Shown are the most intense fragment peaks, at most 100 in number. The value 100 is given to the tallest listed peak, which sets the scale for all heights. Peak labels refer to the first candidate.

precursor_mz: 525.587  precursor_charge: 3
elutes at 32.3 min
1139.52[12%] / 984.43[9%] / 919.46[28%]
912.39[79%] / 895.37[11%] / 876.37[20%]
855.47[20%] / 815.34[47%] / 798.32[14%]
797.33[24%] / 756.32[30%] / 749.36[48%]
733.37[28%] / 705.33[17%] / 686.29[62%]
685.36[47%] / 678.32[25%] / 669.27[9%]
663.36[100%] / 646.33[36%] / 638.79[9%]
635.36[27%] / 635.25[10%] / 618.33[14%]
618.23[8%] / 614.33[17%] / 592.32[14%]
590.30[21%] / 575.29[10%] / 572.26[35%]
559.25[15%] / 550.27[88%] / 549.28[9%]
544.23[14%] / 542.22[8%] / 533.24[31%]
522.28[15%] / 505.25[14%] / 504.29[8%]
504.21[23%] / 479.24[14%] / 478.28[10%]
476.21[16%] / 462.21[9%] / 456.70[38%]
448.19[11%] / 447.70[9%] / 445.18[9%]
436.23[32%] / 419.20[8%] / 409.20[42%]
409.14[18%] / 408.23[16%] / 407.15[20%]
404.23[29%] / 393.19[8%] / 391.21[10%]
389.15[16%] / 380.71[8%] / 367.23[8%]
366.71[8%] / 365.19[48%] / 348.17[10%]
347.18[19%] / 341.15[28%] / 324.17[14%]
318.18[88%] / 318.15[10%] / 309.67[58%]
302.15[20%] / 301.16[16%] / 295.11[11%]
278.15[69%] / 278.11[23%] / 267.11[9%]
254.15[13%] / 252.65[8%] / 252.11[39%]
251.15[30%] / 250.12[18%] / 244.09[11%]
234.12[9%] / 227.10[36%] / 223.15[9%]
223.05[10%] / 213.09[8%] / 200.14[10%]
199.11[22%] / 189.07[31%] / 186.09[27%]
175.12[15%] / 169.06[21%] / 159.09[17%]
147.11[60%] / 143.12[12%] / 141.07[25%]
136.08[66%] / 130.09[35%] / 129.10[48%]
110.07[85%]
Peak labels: 147.11 = y_1+ +K, 278.15 = y_2+ +M, 409.20 = y_3+ +M, 572.26 = y_4+ +Y, 686.29 = y_5+ +N, 815.34 = y_6+ +E, 912.39 = y_7+ +P, 456.70 = y_7++, 1139.52 = y_9+ +NL, 638.79 = y_10++ +H, 186.09 = b_2+ +AN, 436.23 = b_4+ +LH, 550.27 = b_5+ +N, 663.36 = b_6+ +L, 380.71 = b_7++ +P, 129.10 = y_1-H2O+, 130.09 = y_1-NH3+, 669.27 = y_5-NH3+, 797.33 = y_6-H2O+, 895.37 = y_7-NH3+, 447.70 = y_7-H2O++, 448.19 = y_7-NH3++, 169.06 = b_2-NH3+, 419.20 = b_4-NH3+, 533.24 = b_5-NH3+, 646.33 = b_6-NH3+, 408.23 = a_4+, 522.28 = a_5+, 635.36 = a_6+, 199.11 = internal-PE-CO, 223.15 = internal-LH-CO, 227.10 = internal-PE, 244.09 = internal-EN, 250.12 = internal-NY-CO, 251.15 = internal-LH, 252.11 = internal-HN, 267.11 = internal-YM-CO, 278.11 = internal-NY, 295.11 = internal-YM, 341.15 = internal-PEN, 365.19 = internal-NLH, 389.15 = internal-ENY-H2O, 407.15 = internal-ENY, 478.28 = internal-LHNL, 479.24 = internal-NLHN, 504.21 = internal-PENY, 635.25 = internal-PENYM, 110.07 = imm. H, 136.08 = imm. Y
Top candidate: ANLHNLPENYMMK
How sure: confident
Calculated monoisotopic mass: 1573.7381 Da
Cleavages seen: 11 of 12
Cleavage: one end was not made by the enzyme
Residues whose order the peaks leave open: A1-N2

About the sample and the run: The material is from Saccharomyces cerevisiae. Sample details: strain: BY4741; material: cells; genotype: ARD1-protein A tagged; treatment: bait Ard1p (NatA); extract: IgG affinity purification of translating ribosomes (sel-TRAP). Proteins were digested with trypsin. Precursors were fragmented using HCD; instrument: Q Exactive.